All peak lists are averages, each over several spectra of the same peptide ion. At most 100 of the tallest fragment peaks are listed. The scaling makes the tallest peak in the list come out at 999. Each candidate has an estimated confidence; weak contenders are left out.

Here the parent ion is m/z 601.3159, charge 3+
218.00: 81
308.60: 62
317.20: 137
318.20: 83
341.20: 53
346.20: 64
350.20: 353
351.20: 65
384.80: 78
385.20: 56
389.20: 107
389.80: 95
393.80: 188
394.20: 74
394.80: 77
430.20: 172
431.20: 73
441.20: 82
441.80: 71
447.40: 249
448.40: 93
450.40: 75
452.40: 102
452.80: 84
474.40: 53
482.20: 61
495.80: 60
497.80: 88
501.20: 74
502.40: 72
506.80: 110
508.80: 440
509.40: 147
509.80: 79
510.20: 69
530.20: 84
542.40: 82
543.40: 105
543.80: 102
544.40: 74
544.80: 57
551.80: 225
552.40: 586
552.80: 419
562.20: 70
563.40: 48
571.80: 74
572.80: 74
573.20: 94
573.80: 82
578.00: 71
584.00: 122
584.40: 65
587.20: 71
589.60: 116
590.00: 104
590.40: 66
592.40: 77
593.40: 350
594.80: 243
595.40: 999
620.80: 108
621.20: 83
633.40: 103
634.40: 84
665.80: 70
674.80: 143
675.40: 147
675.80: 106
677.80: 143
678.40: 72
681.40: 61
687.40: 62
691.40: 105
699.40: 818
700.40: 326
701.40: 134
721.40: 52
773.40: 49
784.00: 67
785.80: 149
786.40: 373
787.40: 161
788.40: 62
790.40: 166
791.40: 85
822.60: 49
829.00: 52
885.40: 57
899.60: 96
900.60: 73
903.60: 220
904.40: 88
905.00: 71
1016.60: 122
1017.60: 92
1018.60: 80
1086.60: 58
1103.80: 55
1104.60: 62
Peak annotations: 430.20 (y4); 501.20 (y5 +A); 699.40 (y7 +PT); 350.20 (y7^2); 786.40 (y8 +S); 393.80 (y8^2); 899.60 (y9 +L); 450.40 (y9^2); 506.80 (y10^2 +I); 620.80 (y12^2 +EV); 822.60 (y16^2); 562.20 (b6); 691.40 (b7 +E); 790.40 (b8 +V); 903.60 (b9 +I); 452.40 (b9^2); 1016.60 (b10 +L); 508.80 (b10^2); 552.40 (b11^2 +S); 584.40 (y6-18); 681.40 (y7-18); 773.40 (b8-17); 1086.60 (b11-17); 543.40 (b11-18^2); 595.40 (parent-18^3); 700.40 (y7 isotope); 787.40 (y8 isotope); 791.40 (b8 isotope); 904.40 (b9 isotope); 1017.60 (b10 isotope)
Peptide call: ASGQAFEVILSPTAPDAK
P(correct): 0.99
Could also be: n/a
Mods: none | Cleavages seen: 9 of 17 | Order taken from the database: A1-S2, G3-F6, P12-T13, P15-K18

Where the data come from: Source species: Danio rerio. Fragmentation used: CID. Fragments were measured at unit resolution, so match them within 0.5 m/z.